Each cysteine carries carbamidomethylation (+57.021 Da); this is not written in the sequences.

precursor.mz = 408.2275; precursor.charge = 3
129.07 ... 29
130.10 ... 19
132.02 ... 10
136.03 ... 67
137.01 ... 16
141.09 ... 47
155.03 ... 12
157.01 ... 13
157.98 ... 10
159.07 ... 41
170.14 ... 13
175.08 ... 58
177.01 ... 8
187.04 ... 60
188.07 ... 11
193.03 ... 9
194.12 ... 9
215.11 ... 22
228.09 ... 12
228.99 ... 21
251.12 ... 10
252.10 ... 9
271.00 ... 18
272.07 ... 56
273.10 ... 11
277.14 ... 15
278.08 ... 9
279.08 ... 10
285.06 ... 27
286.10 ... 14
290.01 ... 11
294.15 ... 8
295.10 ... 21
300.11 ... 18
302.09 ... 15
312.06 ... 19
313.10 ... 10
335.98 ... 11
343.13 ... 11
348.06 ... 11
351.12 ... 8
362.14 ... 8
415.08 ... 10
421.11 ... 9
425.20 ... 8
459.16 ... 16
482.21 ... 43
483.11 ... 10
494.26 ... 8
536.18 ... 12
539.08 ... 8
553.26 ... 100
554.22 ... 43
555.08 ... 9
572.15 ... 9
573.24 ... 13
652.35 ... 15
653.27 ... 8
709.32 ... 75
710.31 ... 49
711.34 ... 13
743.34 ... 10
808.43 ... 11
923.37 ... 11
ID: LWDVGVAGIHR
Estimated confidence: 0.99
Not ruled out: none found
Modifications: none
Molecular formula: C56H87N17O14
Cleavages seen: 9 of 10
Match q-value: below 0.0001
Order not fixed by the main ion series: L1-W2
What each peak is:
ion	m/z
y5	553.26
y7	709.32
y1	175.08
a2	272.07
y4	482.21
y5+i	554.22
Imm-W	159.07
y2-NH3	295.10
y2	312.06
b2	300.11
y6	652.35
y5^2 or b5-H2O^2	277.14
y1-H2O or y2^2	157.01
y8	808.43
y9	923.37
b3	415.08
y4+i	483.11
y6+i	653.27
y3	425.20
y2-H2O	294.15
b7-H2O^2	362.14

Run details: The sample derives from Trichodesmium erythraeum IMS101. Sample conditions: strain: IMS101. Protein cleavage by trypsin. The data come from Orbitrap Fusion. Fragments were measured at unit resolution, so match them within 0.5 m/z.